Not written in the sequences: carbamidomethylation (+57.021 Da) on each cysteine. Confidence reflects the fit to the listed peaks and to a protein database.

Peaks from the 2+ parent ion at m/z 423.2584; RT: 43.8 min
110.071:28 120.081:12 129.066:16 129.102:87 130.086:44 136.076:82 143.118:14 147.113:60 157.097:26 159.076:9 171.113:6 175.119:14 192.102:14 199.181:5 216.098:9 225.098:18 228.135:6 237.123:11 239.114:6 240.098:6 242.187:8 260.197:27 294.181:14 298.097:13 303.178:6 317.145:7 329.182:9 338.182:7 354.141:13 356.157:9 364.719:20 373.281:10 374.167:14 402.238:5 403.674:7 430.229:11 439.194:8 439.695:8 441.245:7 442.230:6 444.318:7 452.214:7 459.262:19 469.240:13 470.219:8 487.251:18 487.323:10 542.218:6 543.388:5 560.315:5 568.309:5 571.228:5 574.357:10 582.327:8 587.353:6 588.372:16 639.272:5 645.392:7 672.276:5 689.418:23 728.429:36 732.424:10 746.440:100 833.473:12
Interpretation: VGTTNIIK - 98%
Modified residues: none | Elemental formula: C37H68N10O12 | Theoretical neutral mass: 844.5018 Da | Precursor error: +0.5 ppm | Explained intensity: 52% | Cleavages seen: 7 of 7
Annotated peaks: 746.440 [y7] | 129.102 [a2] | 147.113 [y1] | 130.086 [y1-NH3] | 728.429 [y7-H2O] | 260.197 [y2] | 157.097 [b2] | 689.418 [y6] | 364.719 [y7-H2O++] | 588.372 [y5] | 374.167 [internal-GTTN] | 430.229 [internal-TTNI] | 487.323 [y4] | 373.281 [y3] | 216.098 [internal-TN] | 329.182 [internal-TNI] | 159.076 [internal-GT] | 242.187 [y2-H2O] | 317.145 [internal-TTN] | 228.135 [internal-NI] | 568.309 [b6-H2O]

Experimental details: The digesting enzyme was trypsin. The peptide ions were fragmented by HCD; the mass spectrometer was Orbitrap Exploris 480.